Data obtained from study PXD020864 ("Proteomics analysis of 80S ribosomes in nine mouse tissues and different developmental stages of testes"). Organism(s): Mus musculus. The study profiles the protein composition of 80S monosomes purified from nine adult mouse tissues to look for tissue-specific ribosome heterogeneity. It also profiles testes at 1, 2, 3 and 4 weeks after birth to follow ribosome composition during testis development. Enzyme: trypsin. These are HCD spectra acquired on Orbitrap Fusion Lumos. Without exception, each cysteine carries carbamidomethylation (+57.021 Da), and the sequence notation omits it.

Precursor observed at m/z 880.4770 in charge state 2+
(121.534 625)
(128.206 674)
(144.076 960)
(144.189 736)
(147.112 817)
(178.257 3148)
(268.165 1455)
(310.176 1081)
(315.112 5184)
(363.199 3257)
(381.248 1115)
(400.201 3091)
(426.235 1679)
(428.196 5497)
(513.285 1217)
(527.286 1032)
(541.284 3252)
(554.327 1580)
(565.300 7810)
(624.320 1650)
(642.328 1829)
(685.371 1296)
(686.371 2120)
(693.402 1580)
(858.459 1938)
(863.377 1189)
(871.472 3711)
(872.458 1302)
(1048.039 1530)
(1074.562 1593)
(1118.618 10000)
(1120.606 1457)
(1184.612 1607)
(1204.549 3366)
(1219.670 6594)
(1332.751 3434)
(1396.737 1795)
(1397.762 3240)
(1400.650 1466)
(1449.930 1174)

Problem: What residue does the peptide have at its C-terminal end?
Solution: Lysine, written K.

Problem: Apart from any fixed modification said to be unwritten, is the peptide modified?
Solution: None.

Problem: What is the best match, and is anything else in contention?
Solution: CPGLLTPSQIKPGTYK (prob. 99%)

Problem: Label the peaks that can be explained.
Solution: 147.112 [y1] | 268.165 [int(PGL)] | 310.176 [y2] | 315.112 [b3] | 381.248 [int(PGLL)] | 400.201 [a4] | 426.235 [int(PSQI)] | 428.196 [b4] | 513.285 [a5] | 541.284 [b5] | 554.327 [int(PSQIK)] | 565.300 [y5] | 624.320 [b6-H2O] | 642.328 [b6] | 693.402 [y6] | 871.472 [precursor-H2O^2+] | 1118.618 [y10] | 1219.670 [y11] | 1332.751 [y12]

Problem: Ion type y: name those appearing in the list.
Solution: y1, y2, y5, y6, y10, y11 and y12.

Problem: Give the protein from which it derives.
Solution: 5-hydroxyisourate hydrolase (Urah, Q9CRB3), residues 52 to 67.

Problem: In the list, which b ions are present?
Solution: b3, b4, b5 and b6.

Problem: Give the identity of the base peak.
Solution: The ion y10 gives the peak at m/z 1118.618; it corresponds to the last 10 residues (PSQIKPGTYK), charge 1+.